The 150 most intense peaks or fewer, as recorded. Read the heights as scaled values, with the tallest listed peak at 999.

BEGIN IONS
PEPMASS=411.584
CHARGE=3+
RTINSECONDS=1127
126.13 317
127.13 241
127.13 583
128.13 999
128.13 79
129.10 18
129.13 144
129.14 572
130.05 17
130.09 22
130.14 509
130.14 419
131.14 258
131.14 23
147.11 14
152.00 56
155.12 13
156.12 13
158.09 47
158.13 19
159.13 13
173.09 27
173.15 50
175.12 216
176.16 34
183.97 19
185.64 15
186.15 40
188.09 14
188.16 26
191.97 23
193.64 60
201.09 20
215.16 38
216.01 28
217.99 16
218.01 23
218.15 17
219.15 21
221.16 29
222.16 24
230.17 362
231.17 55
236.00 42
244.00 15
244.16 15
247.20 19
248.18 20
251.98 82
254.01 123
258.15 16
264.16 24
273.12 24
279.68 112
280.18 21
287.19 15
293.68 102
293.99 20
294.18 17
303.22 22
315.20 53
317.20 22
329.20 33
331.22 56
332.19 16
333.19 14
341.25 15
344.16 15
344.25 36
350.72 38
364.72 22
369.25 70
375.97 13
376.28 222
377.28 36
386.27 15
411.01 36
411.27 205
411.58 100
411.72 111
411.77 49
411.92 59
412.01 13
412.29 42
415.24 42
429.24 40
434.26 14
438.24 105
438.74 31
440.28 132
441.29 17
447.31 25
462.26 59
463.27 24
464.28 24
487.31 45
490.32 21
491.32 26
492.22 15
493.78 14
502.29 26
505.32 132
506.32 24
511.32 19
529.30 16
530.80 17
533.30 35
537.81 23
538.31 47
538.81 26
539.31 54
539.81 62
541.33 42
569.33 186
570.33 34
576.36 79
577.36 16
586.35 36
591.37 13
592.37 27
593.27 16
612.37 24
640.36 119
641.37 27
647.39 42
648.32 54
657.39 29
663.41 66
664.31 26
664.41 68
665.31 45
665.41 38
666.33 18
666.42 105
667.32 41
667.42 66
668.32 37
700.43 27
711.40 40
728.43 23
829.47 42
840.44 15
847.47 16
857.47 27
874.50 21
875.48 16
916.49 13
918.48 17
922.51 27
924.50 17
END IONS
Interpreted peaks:
mz,ion
126.13,reporter
127.13,reporter
127.13,reporter
128.13,reporter
128.13,reporter
129.13,reporter
129.14,reporter
130.14,reporter
130.14,reporter
131.14,reporter
131.14,reporter
193.64,b1^2
230.17,cleaved tag
231.17,cleaved tag M+1
244.16,y2-H2O^2
293.68,b3^2
294.18,b3^2 M+1
329.20,b4^2
364.72,b5^2
376.28,y1
377.28,y1 M+1
386.27,b1
411.58,prec^3
411.92,prec^3 M+1
429.24,b6^2
440.28,b2-NH3
441.29,b2-NH3 M+1
487.31,y2-H2O
505.32,y2
506.32,y2 M+1
569.33,b3-NH3
570.33,b3-NH3 M+1
576.36,y3
577.36,y3 M+1
586.35,b3
640.36,b4-NH3
641.37,b4-NH3 M+1
647.39,y4
657.39,b4
700.43,a5
711.40,b5-NH3
728.43,b5
829.47,a6
840.44,b6-NH3
847.47,y6
857.47,b6
Peptide: [TMT6plex]-RAEAAEK[TMT6plex]
Chance of being right: 99%
PTMs: a TMT 6/10/11-plex tag on the N-terminus and a TMT 6/10/11-plex tag on K7; Bonds covered: 5 of 6; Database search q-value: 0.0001; From protein: Caldesmon 1 (Cald1, E9QA15); Taxon: Mus musculus; Precursor neutral mass: 1231.730 Da; Stretches of unproven order: A2-E3

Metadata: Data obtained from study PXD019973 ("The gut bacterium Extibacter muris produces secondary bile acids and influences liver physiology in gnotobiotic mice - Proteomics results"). The sample was prepared from Mus musculus. Conditions of this sample: material: liver. Protein cleavage by trypsin. Measured on Q Exactive HF.